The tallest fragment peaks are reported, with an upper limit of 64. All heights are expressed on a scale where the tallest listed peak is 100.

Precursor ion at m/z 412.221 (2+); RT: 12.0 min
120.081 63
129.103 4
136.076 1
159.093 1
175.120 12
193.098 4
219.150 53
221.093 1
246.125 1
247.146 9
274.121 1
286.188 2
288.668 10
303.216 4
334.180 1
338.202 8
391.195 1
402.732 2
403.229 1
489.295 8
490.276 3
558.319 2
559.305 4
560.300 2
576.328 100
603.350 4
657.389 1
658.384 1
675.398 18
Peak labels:
ion	m/z
imm Y	136.076
y1	175.120
a2	193.098
b2	221.093
b3	334.180
y3	391.195
y5	603.350
Best hit: GYLVESR - 90%
Mods: none; Calculated mass: 822.4236 Da; Matched intensity: 7%; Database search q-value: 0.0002; Organism: Acididesulfobacillus acetoxydans; Residues the ladder does not order: G1-Y2, E5-S6

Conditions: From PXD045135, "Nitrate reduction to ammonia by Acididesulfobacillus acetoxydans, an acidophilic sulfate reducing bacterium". Source species: Acididesulfobacillus acetoxydans. Sample details: strain: DSM 29876; material: cells; medium: anoxic basal medium with glycerol and yeast extract; time: mid-exponential phase; treatment: nitrate as electron acceptor (20 mM nitrate). enzyme=trypsin. Acquisition: HCD on Orbitrap Exploris 480.